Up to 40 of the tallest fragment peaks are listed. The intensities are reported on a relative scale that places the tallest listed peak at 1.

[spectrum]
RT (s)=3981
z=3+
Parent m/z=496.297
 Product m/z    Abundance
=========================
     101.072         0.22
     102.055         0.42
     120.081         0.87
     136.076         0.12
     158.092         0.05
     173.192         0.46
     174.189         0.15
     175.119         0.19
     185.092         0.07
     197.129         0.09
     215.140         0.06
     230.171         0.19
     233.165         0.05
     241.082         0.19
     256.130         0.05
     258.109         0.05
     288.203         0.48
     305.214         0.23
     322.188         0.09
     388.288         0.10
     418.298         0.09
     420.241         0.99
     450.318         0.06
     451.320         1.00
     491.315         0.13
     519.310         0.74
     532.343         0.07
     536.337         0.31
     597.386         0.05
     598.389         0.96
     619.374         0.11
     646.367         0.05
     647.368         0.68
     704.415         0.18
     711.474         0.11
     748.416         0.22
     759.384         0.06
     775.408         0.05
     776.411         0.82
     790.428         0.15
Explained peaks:
mz,ion
101.07,imm(Q)
102.06,imm(E)
120.08,imm(F)
258.11,int(QE)
305.21,whole tag
420.24,b1
451.32,y1
491.32,a2
519.31,b2
598.39,y2
619.37,a3
647.37,b3
711.47,y3
748.42,a4
759.38,b4-NH3
776.41,b4
Best hit: (tmtpro)-DVQEIFK(tmtpro)
Conf.: near certain, 99%
Chemical formula: C56[13C]14H113N11[15N]4O19; Calculated monoisotopic mass: 1485.8688 Da; Share of listed intensity explained: 69%; Bonds covered: 6 of 6; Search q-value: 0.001; Observed mass: 1485.869 Da

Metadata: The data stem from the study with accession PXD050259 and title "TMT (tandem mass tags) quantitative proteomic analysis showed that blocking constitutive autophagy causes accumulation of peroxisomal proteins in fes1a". The sample material stems from Arabidopsis thaliana. Sample conditions: material: seedlings; medium: MS solid medium. Cleaved with trypsin. Measured on Q Exactive HF (HCD).